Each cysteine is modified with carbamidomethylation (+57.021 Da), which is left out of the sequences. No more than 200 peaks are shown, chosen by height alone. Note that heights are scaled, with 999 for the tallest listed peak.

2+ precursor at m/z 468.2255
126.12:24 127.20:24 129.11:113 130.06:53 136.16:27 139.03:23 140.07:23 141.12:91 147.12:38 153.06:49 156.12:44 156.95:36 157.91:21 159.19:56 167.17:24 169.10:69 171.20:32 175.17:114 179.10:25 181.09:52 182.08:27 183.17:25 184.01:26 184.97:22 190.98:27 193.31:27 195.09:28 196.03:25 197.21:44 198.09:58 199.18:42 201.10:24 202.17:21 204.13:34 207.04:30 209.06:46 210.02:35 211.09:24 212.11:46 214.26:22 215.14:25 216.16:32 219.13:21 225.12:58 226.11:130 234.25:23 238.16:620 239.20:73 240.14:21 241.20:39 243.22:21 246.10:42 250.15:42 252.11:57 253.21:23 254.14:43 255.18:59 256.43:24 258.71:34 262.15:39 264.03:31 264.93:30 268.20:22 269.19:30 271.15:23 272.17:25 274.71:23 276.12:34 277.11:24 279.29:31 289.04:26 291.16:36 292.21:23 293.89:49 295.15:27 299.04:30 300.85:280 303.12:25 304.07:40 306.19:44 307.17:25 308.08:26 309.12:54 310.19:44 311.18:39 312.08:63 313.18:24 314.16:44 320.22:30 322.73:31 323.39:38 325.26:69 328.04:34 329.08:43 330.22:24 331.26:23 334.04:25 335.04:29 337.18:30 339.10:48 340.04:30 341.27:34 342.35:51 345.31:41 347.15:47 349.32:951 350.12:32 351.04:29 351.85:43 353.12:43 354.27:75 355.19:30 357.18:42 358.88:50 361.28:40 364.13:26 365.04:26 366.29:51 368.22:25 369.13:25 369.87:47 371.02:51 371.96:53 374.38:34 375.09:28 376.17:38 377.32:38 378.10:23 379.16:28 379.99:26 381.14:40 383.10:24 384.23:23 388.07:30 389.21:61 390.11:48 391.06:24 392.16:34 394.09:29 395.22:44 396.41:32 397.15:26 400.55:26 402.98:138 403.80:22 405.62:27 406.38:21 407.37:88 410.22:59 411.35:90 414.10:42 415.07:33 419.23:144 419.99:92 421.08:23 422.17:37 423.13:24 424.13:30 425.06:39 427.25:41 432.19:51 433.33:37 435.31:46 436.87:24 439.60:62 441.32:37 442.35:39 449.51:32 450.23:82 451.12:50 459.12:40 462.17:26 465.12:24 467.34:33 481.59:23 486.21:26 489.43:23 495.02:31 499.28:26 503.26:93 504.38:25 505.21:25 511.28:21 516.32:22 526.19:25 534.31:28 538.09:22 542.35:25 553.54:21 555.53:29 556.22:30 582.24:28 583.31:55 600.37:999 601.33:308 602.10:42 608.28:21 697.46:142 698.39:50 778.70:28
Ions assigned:
- 175.17: y1 +R
- 503.26: y4 +NIT
- 600.37: y5 +P
- 300.85: y5²⁺
- 697.46: y6 +P
- 349.32: y6²⁺
- 141.12: b2-H3PO4
- 238.16: b3-H3PO4
- 419.23: parent-H3PO4²⁺
- 504.38: y4+i
- 601.33: y5+i
- 698.39: y6+i
Sequence: S[Phospho]APPNITR [0.99]
Mods: phosphorylation on S1; Molecular formula: C36H63N12O15P; Monoisotopic mass: 934.4273 Da; Cleavages seen: 4 of 7; From protein: Down-regulator of invasive growth 2 (DIG2, Q03373); Taxon: Saccharomyces cerevisiae; Residues whose order the peaks leave open: S1-A2, N5-T7

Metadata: The sample derives from Saccharomyces cerevisiae. For digestion, trypsin was used. For these measurements the instrument was Orbitrap Fusion Lumos. Fragment tolerance: 0.5 m/z.